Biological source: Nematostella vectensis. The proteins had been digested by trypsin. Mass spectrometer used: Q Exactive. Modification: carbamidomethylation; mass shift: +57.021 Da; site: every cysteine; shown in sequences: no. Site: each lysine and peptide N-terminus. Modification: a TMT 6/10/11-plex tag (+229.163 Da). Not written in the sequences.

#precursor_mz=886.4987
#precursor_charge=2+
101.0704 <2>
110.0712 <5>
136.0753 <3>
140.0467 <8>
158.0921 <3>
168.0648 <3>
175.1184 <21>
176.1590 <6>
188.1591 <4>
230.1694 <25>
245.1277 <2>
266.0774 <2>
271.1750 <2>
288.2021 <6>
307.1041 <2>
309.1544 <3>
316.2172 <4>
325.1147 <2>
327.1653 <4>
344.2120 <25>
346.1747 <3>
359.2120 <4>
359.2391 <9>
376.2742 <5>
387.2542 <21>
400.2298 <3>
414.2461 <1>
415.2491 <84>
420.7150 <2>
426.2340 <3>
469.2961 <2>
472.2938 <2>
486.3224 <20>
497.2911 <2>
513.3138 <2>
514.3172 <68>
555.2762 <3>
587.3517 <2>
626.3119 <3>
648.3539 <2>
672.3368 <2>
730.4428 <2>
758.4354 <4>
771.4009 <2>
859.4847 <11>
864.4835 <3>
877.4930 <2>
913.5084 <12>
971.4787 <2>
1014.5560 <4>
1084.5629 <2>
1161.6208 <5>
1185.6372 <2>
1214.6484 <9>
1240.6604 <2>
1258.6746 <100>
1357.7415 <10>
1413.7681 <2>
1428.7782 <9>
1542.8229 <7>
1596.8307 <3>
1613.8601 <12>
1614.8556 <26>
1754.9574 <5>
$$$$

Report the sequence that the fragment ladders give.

Precursor m/z = 886.4987, charge = 2+, neutral mass = 1770.983 Da.

We read the y series from the C-terminus, starting from water plus a proton (19.018):
y1 175.1184: +156.1006 = R
y2 288.2021: +113.0837 = L/I
y3 359.2391: +71.0370 = A
y5 587.3517: +228.1126 = a mass that would fit D + L/I, or E + V, or M + P
y 913.5084: +326.1567 = a gap, left open
y 1014.5560: +101.0476 = T
y 1161.6208: +147.0648 = F
y 1258.6746: +97.0538 = P
y 1357.7415: +99.0669 = V
y 1428.7782: +71.0367 = A
Subtracting the last y ion from MH+: 343.21 = N with the terminal +229.16

b ladder from the N-terminus, baseline proton = 1.007:
b1 344.2120: +343.2047 = N with the terminal +229.16
b2 415.2491: +71.0371 = A
b3 514.3172: +99.0681 = V
b5 758.4354: +244.1182 = a mass that would fit F + P, or L/I + M
b6 859.4847: +101.0493 = T
b 1185.6372: +326.1525 = a gap, left open

Putting the steps together: NAVPFT{326.1525}{228.1126}ALR. This is not a full sequence. Mass does not tell L from I, so L stands for either.

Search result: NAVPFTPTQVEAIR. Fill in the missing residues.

PTQ accounts for the 326.1525 gap (calc. 326.159).
VE accounts for the 228.1126 gap (calc. 228.111).
Whole peptide: calculated 1770.983 Da, measured 1770.983.

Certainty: 99%
Assigned peaks:
m/z 101.0704: immonium Q
m/z 158.0921: y1-NH3
m/z 175.1184: y1
m/z 230.1694: cleaved tag
m/z 245.1277: int PF
m/z 271.1750: y2-NH3
m/z 288.2021: y2
m/z 309.1544: int PTQ-H2O
m/z 316.2172: a1
m/z 327.1653: int PTQ
m/z 344.2120: b1
m/z 346.1747: int PFT
m/z 359.2391: y3
m/z 387.2542: a2
m/z 415.2491: b2
m/z 426.2340: int PTQV
m/z 486.3224: a3
m/z 497.2911: b3-NH3
m/z 514.3172: b3
m/z 555.2762: int PTQVE
m/z 587.3517: y5
m/z 626.3119: int PTQVEA
m/z 672.3368: int PFTPTQ
m/z 730.4428: a5
m/z 758.4354: b5
m/z 859.4847: b6
m/z 877.4930: prec-H2O(2+)
m/z 913.5084: y8
m/z 1014.5560: y9
m/z 1161.6208: y10
m/z 1185.6372: b9
m/z 1240.6604: y11-H2O
m/z 1258.6746: y11
m/z 1357.7415: y12
m/z 1428.7782: y13